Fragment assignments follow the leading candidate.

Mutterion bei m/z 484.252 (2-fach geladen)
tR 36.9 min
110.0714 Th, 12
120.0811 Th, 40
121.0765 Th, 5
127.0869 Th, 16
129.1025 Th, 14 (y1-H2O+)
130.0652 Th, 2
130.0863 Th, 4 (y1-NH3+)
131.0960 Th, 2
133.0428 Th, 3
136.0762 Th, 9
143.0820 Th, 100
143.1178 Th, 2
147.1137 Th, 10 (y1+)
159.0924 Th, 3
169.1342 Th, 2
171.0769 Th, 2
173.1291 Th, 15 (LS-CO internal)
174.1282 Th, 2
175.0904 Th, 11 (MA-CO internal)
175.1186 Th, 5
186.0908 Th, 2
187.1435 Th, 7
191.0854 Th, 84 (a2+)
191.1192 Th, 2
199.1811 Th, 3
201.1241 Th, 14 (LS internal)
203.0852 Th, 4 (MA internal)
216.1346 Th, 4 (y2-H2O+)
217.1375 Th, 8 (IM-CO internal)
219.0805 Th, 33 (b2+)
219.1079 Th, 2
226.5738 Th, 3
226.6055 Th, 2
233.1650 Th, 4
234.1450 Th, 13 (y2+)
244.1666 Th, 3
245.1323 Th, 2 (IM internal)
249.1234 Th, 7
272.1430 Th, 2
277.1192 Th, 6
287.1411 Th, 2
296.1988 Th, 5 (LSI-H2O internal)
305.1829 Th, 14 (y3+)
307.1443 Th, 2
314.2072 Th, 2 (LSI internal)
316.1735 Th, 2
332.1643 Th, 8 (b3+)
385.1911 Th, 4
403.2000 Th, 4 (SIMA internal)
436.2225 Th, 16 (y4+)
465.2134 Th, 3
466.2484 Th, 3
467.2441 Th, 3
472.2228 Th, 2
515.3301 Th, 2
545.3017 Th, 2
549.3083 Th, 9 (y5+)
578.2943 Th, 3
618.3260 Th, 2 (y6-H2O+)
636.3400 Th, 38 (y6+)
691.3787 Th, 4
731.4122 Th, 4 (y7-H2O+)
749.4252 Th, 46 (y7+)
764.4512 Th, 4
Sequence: AM(ox)LSIMASK (0.75); SMLSIMASK (0.15)
More than one sequence is compatible with the scan.
Neutral mass: 966.489 Da

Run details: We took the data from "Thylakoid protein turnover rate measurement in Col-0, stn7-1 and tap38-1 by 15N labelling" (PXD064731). The material is from Arabidopsis thaliana. Conditions of this sample: strain: Col-0; genotype: wild type; treatment: 15N metabolic labelling. The sample was digested using trypsin. Run on Orbitrap Exploris 240, fragmented with HCD.